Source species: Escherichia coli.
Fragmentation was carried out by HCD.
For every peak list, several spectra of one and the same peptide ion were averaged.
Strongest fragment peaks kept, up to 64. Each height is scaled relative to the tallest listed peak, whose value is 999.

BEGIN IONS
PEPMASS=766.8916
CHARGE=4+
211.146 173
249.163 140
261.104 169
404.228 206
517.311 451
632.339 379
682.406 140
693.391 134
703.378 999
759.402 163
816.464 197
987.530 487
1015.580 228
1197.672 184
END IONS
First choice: QHQSADNSQGQLYIVPTPIGNLADITQR (prob. 0.90)
Mods: none; Chemical formula: C131H210N40O45; Monoisotopic mass: 3063.5374 Da; Explained intensity: 76%; Protein: Ribosomal RNA small subunit methyltransferase I (rsmI, P67087); Residues: 3-30; Organism: Escherichia coli
Fragment annotation: 211.146 [internal PI] | 404.228 [y3] | 517.311 [y4] | 632.339 [y5] | 703.378 [y6] | 816.464 [y7] | 987.530 [y9] | 1197.672 [y11]